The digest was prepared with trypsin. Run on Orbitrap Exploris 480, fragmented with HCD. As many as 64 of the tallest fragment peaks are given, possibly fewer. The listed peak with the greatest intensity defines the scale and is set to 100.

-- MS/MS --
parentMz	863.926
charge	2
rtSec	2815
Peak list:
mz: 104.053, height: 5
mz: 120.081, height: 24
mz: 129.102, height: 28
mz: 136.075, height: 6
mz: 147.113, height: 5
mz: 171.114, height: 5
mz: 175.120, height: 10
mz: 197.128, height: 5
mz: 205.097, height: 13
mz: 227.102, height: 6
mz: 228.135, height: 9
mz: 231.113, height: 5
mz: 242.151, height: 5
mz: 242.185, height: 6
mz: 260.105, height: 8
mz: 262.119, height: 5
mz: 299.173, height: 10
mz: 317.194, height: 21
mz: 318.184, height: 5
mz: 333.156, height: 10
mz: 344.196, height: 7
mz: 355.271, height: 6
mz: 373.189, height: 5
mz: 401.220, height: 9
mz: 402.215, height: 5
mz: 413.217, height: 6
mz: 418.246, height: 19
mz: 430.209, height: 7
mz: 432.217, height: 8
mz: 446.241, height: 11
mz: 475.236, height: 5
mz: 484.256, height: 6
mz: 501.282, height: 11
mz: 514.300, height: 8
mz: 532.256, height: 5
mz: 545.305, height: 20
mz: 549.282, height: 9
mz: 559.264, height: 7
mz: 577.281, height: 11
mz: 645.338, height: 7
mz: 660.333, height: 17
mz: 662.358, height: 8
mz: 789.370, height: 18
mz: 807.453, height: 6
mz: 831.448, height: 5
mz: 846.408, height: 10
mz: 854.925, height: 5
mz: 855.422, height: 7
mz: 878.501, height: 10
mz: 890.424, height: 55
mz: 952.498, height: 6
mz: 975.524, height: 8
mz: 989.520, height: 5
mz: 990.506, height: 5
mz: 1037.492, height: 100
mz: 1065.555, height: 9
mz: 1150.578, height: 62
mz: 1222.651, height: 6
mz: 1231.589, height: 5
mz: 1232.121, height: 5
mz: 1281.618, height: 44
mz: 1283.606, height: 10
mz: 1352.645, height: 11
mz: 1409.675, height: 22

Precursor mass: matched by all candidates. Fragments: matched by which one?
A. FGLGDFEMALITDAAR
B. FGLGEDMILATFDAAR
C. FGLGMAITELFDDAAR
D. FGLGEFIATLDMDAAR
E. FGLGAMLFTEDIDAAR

Answer: E, FGLGAMLFTEDIDAAR.

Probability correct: 0.99
Peak identities: imm. M at 104.053 | imm. F at 120.081 | internal GL at 171.114 | y1 at 175.120 | b2 at 205.097 | internal GLG at 228.135 | internal LGA at 242.151 | internal GAM at 260.105 | internal GLGA at 299.173 | y3 at 317.194 | b3 at 318.184 | internal LGAM at 373.189 | a5 at 418.246 | y4 at 432.217 | b5 at 446.241 | y5 at 545.305 | a6 at 549.282 | b6 at 577.281 | y6 at 660.333 | y7 at 789.370 | p-H2O^2+ at 854.925 | p-NH3^2+ at 855.422 | y8 at 890.424 | y9 at 1037.492 | y10 at 1150.578 | y11 at 1281.618 | y12 at 1352.645 | y13 at 1409.675